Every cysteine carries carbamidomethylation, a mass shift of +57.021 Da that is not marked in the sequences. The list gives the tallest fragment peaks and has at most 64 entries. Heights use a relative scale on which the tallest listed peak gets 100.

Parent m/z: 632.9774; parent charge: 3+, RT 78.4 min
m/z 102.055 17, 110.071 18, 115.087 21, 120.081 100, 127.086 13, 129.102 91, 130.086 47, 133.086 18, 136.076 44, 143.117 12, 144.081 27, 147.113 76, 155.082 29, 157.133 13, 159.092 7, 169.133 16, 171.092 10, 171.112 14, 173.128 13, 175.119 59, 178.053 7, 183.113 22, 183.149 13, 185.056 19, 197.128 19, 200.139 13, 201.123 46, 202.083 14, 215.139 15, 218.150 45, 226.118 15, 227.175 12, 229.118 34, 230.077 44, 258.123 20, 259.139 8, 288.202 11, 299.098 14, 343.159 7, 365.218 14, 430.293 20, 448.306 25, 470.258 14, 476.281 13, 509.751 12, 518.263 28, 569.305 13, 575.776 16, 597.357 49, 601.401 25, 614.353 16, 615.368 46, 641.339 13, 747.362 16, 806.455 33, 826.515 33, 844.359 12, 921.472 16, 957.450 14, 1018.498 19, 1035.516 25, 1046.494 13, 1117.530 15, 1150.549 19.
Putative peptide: DNSLDAPVKLCDFGFAK, 0.99
Molecular formula: C84H129N21O27S
Theoretical neutral mass: 1895.9087 Da
Precursor mass error: +0.9 ppm
Matched intensity: 37%
Source protein: MAP kinase-activated protein kinase 5 (MAPKAPK5, Q8IW41)
Position in protein: 158-174
Species: Homo sapiens
Precursor neutral mass: 1895.910 Da
Fragment assignments: 147.113 [y1] | 218.150 [y2] | 365.218 [y3] | 183.113 [y3++] | 569.305 [y5] | 844.359 [y7] | 957.450 [y8] | 641.339 [y11++] | 230.077 [b2] | 129.102 [y1-H2O] | 130.086 [y1-NH3] | 200.139 [y2-H2O] | 201.123 [y2-NH3] | 299.098 [b3-H2O] | 202.083 [a2] | 120.081 [imm(F)]

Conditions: The origin of the sample is Homo sapiens. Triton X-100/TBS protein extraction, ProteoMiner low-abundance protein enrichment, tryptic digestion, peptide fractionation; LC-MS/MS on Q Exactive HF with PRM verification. Experimental condition: material: colon tissue; method: LC-MS/MS, Q Exactive HF. Proteins were subjected to digestion with trypsin. Spectra were acquired by HCD fragmentation.